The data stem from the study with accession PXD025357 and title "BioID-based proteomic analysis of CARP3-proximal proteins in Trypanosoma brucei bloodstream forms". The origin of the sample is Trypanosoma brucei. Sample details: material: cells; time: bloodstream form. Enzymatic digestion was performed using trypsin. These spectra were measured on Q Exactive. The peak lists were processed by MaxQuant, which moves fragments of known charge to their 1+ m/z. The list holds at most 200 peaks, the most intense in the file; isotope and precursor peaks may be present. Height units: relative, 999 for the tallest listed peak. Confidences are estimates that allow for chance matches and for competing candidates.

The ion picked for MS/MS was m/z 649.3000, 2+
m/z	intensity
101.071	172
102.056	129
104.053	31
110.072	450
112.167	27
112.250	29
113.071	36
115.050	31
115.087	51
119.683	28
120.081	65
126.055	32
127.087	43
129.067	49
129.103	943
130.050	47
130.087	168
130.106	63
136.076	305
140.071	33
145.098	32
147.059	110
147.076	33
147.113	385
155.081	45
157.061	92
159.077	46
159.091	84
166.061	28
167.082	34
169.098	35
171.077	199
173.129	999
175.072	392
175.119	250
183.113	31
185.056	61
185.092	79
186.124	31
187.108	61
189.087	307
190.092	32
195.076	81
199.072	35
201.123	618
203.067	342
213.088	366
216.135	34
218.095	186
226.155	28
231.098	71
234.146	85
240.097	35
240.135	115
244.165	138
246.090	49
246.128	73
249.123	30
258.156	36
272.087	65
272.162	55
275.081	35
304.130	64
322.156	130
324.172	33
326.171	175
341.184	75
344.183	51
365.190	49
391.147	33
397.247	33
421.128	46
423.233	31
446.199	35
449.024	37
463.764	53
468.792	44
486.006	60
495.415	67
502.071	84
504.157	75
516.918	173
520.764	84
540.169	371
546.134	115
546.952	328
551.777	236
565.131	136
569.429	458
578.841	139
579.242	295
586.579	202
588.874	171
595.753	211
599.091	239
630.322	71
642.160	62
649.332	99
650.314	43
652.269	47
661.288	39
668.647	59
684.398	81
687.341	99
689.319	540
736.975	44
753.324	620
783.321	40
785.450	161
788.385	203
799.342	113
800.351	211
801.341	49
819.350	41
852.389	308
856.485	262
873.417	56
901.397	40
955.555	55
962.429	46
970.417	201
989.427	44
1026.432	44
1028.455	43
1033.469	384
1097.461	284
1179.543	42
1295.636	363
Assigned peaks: 175.119 -> y1 +R, 322.156 -> y2 +M(ox), 652.269 -> y5 +TND, 753.324 -> y6 +T, 852.389 -> y7 +V, 1026.432 -> y8 +C(pam), 1097.461 -> y9 +A, 201.123 -> b2 +TV, 272.162 -> b3 +A, 446.199 -> b4 +C(pam), 258.156 -> y2-CH4SO, 689.319 -> y6-CH4SO, 1033.469 -> y9-CH4SO, 183.113 -> b2-H2O, 173.129 -> a2, 244.165 -> a3, 104.053 -> imm(M)
Putative IDs: {"TVAC(pam)VTTNDM(ox)R": "high, 90%"}
Monoisotopic mass: 1296.5802 Da; Precursor mass error: +4.0 ppm; Share of listed intensity explained: 26%; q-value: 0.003; Protein match: Vesicle-associated membrane protein, putative (Tb05.6E7.260, Q57UB0); Position in protein: 66-76; Species: Trypanosoma brucei; Neutral mass: 1296.585 Da